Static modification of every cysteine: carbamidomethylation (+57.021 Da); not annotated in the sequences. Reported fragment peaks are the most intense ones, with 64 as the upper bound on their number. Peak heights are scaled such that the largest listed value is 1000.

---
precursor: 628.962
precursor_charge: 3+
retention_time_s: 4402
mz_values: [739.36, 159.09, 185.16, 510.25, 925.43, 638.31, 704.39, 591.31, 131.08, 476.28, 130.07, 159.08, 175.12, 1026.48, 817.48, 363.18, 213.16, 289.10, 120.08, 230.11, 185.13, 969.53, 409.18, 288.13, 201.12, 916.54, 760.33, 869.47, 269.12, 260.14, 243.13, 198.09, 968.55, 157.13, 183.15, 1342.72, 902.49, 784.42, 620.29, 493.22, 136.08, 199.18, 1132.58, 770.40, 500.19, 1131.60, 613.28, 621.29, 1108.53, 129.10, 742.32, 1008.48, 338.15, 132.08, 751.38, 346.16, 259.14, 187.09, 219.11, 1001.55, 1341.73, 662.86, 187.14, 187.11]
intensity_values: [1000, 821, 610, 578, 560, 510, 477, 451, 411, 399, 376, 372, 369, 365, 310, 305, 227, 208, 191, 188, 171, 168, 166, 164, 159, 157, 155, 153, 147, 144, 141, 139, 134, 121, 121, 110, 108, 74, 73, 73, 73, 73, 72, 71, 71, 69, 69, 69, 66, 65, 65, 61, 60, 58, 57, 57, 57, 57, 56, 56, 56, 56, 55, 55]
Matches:
1) SAAGCALEVTWTQFGMR (very high, 99%)
Chemical formula: C81H125N23O25S2; Calculated monoisotopic mass: 1883.8658 Da; Explained intensity: 59%; Cleavages seen: 10 of 16; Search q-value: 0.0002; Protein match: Acyl-AMP synthetase (fadD31, A0A0E7Z9C5); Protein positions: 61-77; Residues whose order the peaks leave open: S1-A2, G4-E8, G15-M16
Peak identities: imm(F) at 120.08 | a2 at 131.08 | int. AL-CO at 157.13 | b2 at 159.08 | imm(W) at 159.09 | y1 at 175.12 | int. AL at 185.13 | int. VT at 201.12 | b3 at 230.11 | int. LE at 243.13 | int. TW-CO at 260.14 | b4-H2O at 269.12 | int. TW at 288.13 | int. AGC at 289.10 | y3-NH3 at 346.16 | y3 at 363.18 | y4-NH3 at 493.22 | b6-H2O at 500.19 | y4 at 510.25 | b7-H2O at 613.28 | y5-NH3 at 621.29 | y5 at 638.31 | y6 at 739.36 | b8-H2O at 742.32 | b8 at 760.33 | y7 at 925.43 | y8-H2O at 1008.48 | y8 at 1026.48 | y9-NH3 at 1108.53
Looks chimeric with: LVEQGKDVVVLLDSITR, 3+, precursor 628.70. Ions: b2 at 213.16 | y4 at 476.28 | y5 at 591.31 | y6 at 704.39 | b7 at 770.40 | y7 at 817.48 | b8 at 869.47 | y8 at 916.54 | b9 at 968.55

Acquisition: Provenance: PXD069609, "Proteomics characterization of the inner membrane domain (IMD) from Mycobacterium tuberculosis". The biological source of the sample is Mycobacterium tuberculosis TBR27. Recorded for this sample: material: inner membrane domain fraction; medium: Middlebrook 7H9 with OADC. The digest was prepared with trypsin. Which instrument? Q Exactive.